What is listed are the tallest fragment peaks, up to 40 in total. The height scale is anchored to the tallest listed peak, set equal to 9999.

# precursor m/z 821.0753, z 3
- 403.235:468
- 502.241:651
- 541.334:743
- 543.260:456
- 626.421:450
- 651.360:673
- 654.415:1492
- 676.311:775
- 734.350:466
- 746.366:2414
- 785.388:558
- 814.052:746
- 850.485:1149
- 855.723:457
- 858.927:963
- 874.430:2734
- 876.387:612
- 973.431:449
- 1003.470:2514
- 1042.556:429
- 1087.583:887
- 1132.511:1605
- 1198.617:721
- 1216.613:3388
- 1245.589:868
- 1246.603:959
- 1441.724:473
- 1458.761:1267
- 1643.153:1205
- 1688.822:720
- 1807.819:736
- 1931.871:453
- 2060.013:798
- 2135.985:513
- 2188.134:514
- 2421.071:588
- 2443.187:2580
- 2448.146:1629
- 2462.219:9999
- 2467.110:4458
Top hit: LKDIALGM[Oxidation]QTEIEEQDDILDR
Confidence in the match: 90%
Runners-up: none found
PTMs: oxidation on M8 | Monoisotopic mass: 2460.2054 Da | Precursor mass error: -0.5 ppm | Intensity explained: 43% | Bond coverage: 9 of 20 | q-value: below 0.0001 | From protein: Synaptosomal-associated protein 29 (SNAP29, O95721) | Taxon: Homo sapiens | Observed mass: 2460.204 Da | Residues whose order the peaks leave open: L1-A5, G7-T10, D16-I18, L19-R21
Peak labels: 403.235 (y3), 502.241 (y8 2+), 541.334 (b5), 626.421 (a6), 654.415 (b6), 746.366 (y6), 785.388 (b14-H2O 2+), 874.430 (y7), 1003.470 (y8), 1087.583 (b10), 1132.511 (y9), 1198.617 (b11-H2O), 1216.613 (b11), 1245.589 (y10), 1246.603 (y10 13C), 1441.724 (b13-NH3), 1458.761 (b13), 1807.819 (y15)

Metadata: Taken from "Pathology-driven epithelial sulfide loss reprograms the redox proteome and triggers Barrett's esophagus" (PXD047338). The sample was obtained from Homo sapiens. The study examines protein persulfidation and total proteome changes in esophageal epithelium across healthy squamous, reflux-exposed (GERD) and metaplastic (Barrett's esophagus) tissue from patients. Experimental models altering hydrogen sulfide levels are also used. Sample conditions: material: esophageal biopsy. The protease here was trypsin. Spectrometer: timsTOF Pro 2.